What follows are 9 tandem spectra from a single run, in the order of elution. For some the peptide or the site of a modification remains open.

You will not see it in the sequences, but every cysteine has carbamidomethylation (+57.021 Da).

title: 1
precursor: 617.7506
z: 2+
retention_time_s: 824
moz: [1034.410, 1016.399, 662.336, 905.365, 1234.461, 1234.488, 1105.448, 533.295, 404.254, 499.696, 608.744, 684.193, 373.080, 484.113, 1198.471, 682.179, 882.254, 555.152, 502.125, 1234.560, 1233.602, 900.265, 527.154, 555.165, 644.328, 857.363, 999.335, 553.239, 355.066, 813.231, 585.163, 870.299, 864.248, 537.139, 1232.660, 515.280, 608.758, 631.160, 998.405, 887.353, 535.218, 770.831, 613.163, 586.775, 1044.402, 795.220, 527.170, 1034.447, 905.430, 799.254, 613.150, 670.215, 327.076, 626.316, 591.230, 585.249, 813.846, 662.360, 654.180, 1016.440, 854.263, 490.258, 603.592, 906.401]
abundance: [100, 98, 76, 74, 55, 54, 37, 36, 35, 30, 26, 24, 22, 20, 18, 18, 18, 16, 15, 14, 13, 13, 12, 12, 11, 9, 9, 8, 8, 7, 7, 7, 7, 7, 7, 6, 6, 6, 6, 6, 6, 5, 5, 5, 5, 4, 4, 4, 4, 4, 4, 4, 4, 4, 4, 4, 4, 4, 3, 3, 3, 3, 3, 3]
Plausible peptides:
1) EAEY[+79.9663]EESVAK - confident, 99%
Annotated peaks: y(4) (404.254) | y(5) +E (533.295) | y(6) +E (662.336) | y(7) +Y[+79.9663] (905.365) | y(8) +E (1034.410) | y(9) +A (1105.448) | y(5)-H2O (515.280) | y(6)-H2O (644.328) | y(7)-H2O (887.353) | y(8)-H2O (1016.399) | b(4)-H2O (555.152) | b(5)-H2O (684.193) | b(6)-H2O (813.231) | b(7)-H2O (900.265) | b(8)-H2O (999.335) | prec-H2O++ (608.744) | prec (1234.488) | internal-EY[+79.9663] (373.080) | internal-EY[+79.9663]E-H2O (484.113) | internal-EY[+79.9663]E (502.125)

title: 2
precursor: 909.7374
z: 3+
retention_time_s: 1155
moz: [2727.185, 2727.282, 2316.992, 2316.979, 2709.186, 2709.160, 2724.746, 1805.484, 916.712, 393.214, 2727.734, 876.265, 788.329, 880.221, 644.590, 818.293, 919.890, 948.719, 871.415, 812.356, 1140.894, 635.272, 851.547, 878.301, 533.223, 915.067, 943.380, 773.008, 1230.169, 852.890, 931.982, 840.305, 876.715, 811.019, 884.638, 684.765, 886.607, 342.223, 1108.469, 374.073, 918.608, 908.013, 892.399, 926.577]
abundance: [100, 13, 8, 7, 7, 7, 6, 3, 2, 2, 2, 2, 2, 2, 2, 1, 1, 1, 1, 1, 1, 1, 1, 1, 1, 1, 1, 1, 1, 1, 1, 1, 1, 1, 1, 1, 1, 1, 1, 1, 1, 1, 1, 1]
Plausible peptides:
1) EPAITSQNSPEAREESTSS[+79.9663]GNVSNR - doubtful, 10%
2) EPAITSQNSPEAREESTSSGNVS[+79.9663]NR - doubtful, 10%
3) EPAITSQNSPEAREESTS[+79.9663]SGNVSNR - doubtful, 10%
4) EPAITSQNS[+79.9663]PEAREESTSSGNVSNR - doubtful, 10%
Too few site-determining ions to place the modification firmly.
Annotated peaks (best match): y(20)++ (1108.469) | y(21) +T (2316.979) | b(4)-H2O (393.214) | prec (2727.185)

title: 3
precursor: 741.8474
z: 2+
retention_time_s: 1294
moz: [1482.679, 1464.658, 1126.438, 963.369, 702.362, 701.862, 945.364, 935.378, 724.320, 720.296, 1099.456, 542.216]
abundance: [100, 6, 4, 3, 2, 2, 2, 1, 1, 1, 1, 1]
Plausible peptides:
1) YRGQY[+79.9663]NTYPIK - tentative, 50%
2) Y[+79.9663]RGQYNTYPIK - doubtful, 10%
Too few site-determining ions to place the modification firmly.
Annotated peaks (best match): b(7) (963.369) | b(8) +Y (1126.438) | b(7)-H2O (945.364) | a(7) (935.378) | prec (1482.679)

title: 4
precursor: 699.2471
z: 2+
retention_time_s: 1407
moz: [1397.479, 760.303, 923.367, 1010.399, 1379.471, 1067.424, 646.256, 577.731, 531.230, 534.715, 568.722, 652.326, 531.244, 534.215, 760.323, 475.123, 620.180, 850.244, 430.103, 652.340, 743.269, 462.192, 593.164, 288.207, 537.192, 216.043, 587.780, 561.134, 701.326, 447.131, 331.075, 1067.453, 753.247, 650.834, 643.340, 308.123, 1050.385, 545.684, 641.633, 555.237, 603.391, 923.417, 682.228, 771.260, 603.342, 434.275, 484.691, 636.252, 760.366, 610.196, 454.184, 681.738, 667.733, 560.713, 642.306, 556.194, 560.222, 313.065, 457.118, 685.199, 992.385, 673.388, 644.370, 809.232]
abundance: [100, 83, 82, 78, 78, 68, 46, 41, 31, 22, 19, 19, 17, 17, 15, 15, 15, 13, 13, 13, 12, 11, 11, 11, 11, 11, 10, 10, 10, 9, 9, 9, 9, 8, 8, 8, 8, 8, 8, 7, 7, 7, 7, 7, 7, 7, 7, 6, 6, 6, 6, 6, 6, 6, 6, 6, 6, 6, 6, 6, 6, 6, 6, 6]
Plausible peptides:
1) Y[+79.9663]SGSYNDY[+79.9663]LR - confident, 98%
Annotated peaks: y(2) +LR (288.207) | y(3) +Y[+79.9663] (531.230) | y(4) +D (646.256) | y(5) +N (760.303) | y(6) +Y (923.367) | y(6)++ (462.192) | y(7) +S (1010.399) | y(8) +G (1067.424) | y(8)++ (534.215) | y(9)++ +S (577.731) | b(2) +Y[+79.9663]S (331.075) | b(4) +GS (475.123) | y(5)-NH3 (743.269) | y(7)-H2O (992.385) | y(8)-NH3 (1050.385) | y(9)-H2O++ (568.722) | b(4)-H2O (457.118) | b(5)-H2O (620.180) | a(1) (216.043) | a(4) (447.131) | prec (1397.479) | internal-GSY (308.123) | y(8)++ isotope (534.715)

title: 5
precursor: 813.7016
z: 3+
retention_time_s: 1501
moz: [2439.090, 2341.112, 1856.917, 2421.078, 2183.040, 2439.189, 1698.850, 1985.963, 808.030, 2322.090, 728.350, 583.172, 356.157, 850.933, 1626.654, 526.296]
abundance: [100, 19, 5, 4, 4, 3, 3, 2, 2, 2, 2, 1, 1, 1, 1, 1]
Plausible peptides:
1) TGS[+79.9663]QEGTSMEGSRPAAPAEPGTLK - tentative, 45%
2) T[+79.9663]GSQEGTSMEGSRPAAPAEPGTLK - doubtful, 15%
Too few site-determining ions to place the modification firmly.
Annotated peaks (best match): y(11)++ (526.296) | y(17) (1698.850) | y(19) +GT (1856.917) | y(20) +E (1985.963) | b(5) (583.172) | y(22)-H3PO4 (2183.040) | b(4)-H3PO4 (356.157) | prec-NH3+++ (808.030) | prec (2439.090)

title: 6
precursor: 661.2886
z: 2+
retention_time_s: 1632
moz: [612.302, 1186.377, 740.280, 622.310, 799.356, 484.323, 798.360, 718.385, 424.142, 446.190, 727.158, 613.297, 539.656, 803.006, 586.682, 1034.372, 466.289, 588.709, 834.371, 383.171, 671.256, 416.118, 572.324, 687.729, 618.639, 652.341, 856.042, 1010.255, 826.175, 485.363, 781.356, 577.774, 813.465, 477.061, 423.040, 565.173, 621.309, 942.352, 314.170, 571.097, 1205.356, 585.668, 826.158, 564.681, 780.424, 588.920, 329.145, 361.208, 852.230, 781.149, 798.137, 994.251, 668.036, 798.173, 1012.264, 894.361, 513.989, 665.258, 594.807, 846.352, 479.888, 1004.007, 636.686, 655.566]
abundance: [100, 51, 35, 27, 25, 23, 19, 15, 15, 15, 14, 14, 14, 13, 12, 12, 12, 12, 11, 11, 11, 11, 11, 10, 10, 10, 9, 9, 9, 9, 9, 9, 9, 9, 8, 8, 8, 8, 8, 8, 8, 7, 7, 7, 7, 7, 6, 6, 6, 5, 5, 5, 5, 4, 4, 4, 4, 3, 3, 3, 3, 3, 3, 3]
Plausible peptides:
1) SRS[+79.9663]PYS[+79.9663]PVLR - tentative, 50%
2) S[+79.9663]RSPYS[+79.9663]PVLR - doubtful, 25%
3) SRSPY[+79.9663]S[+79.9663]PVLR - doubtful, 10%
Too few site-determining ions to place the modification firmly.
Annotated peaks (best match): y(4) (484.323) | b(5) (671.256) | b(8) +S[+79.9663]PV (1034.372) | y(7)-H3PO4 (813.465) | b(6)-H3PO4 (740.280) | prec-H3PO4++ (612.302)

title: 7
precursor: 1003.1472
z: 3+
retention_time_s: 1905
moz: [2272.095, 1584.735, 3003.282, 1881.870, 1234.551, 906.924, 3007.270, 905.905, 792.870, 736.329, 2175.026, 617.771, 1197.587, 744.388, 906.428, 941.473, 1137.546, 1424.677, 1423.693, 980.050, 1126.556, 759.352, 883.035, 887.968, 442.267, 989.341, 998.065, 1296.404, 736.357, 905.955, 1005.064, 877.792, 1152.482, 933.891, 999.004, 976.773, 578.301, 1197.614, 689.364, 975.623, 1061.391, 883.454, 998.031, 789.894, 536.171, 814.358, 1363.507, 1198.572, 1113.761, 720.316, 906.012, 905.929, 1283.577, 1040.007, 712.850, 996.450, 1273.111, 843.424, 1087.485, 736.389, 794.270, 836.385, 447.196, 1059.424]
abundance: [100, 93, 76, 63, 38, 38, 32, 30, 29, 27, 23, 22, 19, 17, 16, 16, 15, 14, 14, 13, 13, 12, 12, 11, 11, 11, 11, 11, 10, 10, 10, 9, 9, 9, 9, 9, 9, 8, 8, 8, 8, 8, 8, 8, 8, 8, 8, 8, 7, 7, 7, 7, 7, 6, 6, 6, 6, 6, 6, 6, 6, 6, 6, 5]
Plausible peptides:
1) YGGSVGSQPPPVAPEPGPVPSS[+79.9663]PSQEPPTK - leaning, 70%
2) YGGSVGSQPPPVAPEPGPVPS[+79.9663]SPSQEPPTK - doubtful, 20%
Too few site-determining ions to place the modification firmly.
Annotated peaks (best match): y(4) (442.267) | y(8) (883.454) | y(11)++ +PSS[+79.9663] (617.771) | y(15) (1584.735) | y(15)++ (792.870) | y(18) +APE (1881.870) | y(21) +PPV (2175.026) | y(22) +P (2272.095) | b(8) (736.329) | b(12) (1126.556) | b(13) +A (1197.587) | b(15) +PE (1423.693)

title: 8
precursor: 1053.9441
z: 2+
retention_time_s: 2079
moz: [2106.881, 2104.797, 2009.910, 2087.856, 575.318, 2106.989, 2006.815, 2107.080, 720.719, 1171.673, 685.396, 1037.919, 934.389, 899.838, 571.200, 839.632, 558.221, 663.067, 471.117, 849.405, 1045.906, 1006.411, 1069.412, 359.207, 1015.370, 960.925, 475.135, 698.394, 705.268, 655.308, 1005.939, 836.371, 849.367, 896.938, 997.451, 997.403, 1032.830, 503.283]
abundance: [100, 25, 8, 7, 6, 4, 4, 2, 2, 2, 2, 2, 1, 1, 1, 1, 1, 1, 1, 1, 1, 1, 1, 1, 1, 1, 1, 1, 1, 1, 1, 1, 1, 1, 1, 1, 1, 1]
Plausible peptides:
1) ISHSLY[+79.9663]SGIEGLDES[+79.9663]PSR - doubtful, 20%
2) ISHS[+79.9663]LYSGIEGLDES[+79.9663]PSR - doubtful, 15%
3) ISHSLYS[+79.9663]GIEGLDES[+79.9663]PSR - doubtful, 10%
4) IS[+79.9663]HSLYSGIEGLDES[+79.9663]PSR - doubtful, 5%
Too few site-determining ions to place the modification firmly.
Annotated peaks (best match): y(3) +PSR (359.207) | y(9) (1069.412) | y(17)++ (997.403) | y(15)-H3PO4++ (836.371) | prec (2106.881)

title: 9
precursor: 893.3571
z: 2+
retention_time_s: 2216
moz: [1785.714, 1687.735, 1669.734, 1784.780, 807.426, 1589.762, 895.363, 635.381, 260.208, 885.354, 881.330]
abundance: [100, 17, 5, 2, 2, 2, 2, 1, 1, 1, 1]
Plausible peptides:
1) RNS[+79.9663]SEASS[+79.9663]GDFLDLK - doubtful, 10%
2) RNSS[+79.9663]EASS[+79.9663]GDFLDLK - doubtful, 10%
3) RNS[+79.9663]SEAS[+79.9663]SGDFLDLK - doubtful, 10%
4) RNSS[+79.9663]EAS[+79.9663]SGDFLDLK - doubtful, 10%
Too few site-determining ions to place the modification firmly.
Annotated peaks (best match): y(5) (635.381) | y(7) +GD (807.426) | b(8)-H3PO4 (881.330) | prec (1785.714)

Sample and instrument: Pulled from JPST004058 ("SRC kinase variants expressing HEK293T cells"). Sample species: Homo sapiens. Conditions of this sample: strain: HEK293T; material: cell lysate; extract: TiO2 phosphopeptide enrichment. Digestion: trypsin.